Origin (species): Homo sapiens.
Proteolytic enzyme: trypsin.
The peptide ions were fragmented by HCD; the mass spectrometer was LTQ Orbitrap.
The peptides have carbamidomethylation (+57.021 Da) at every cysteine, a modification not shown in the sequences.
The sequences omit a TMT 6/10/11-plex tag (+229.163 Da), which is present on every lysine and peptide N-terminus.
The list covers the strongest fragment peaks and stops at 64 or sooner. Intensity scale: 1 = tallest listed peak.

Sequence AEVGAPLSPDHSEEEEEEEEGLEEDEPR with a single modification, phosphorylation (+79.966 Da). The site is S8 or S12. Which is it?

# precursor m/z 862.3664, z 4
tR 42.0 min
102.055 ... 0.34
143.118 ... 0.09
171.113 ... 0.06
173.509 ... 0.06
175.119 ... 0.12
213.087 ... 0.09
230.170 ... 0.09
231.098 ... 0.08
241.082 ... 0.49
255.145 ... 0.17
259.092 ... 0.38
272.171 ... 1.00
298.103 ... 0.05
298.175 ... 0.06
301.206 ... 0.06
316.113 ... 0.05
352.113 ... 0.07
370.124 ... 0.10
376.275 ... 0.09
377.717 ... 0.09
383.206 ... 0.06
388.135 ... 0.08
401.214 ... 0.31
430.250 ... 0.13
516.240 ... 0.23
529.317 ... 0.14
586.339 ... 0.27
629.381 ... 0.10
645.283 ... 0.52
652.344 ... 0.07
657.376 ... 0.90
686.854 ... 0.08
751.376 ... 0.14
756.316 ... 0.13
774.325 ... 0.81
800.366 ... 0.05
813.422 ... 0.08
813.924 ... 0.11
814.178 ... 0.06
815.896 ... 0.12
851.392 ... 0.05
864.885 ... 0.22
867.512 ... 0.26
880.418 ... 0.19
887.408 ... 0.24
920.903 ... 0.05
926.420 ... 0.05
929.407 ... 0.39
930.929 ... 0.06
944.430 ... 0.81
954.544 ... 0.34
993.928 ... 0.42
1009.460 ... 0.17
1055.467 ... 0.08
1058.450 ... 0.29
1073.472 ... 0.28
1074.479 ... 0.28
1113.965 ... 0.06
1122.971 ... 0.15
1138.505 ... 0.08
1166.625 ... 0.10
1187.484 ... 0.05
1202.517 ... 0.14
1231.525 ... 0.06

Assigned site S12: AEVGAPLSPDHS[+79.9663]EEEEEEEEGLEEDEPR. Evidence: b11++ at 652.344, b8 at 954.544 and b10 at 1166.625. Fits S12. Does not fit S8.

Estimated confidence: very high
Marked peaks:
ion	m/z
y2	272.171
b5	657.376
y6	774.325
y8	944.430
y5	645.283
int(EE-H2O)	241.082
b16++	993.928
b15++	929.407
int(EE)	259.092
b8	954.544
Imm-E	102.055
y3	401.214
b17++	1058.450
y9 13C	1074.479
y9	1073.472
b4	586.339
b7	867.512
y7	887.408
y4	516.240
b14++	864.885
b15-H3PO4++	880.418
b17-H3PO4++	1009.460
y2-NH3	255.145
b18++	1122.971
b13-H3PO4++	751.376
y10	1202.517
b3	529.317
y6-H2O	756.316
b2	430.250
b14-H3PO4++	815.896
y1	175.119
int(EEE-H2O)	370.124
b10	1166.625
a5	629.381
int(PD)	213.087
int(GL-CO)	143.118
whole tag	230.170
b12-H3PO4++	686.854
int(EEE)	388.135
b19-H3PO4++	1138.505
y9-H2O	1055.467
int(EE-CO)	231.098
b11++	652.344
b21-H3PO4++	1231.525
int(PLS)	298.175
y3-H2O	383.206
b18-H2O++	1113.965
b1	301.206
int(GL)	171.113
int(EEG)	316.113
b19++	1187.484
b13++	800.366
int(EEG-H2O)	298.103
y8-H2O	926.420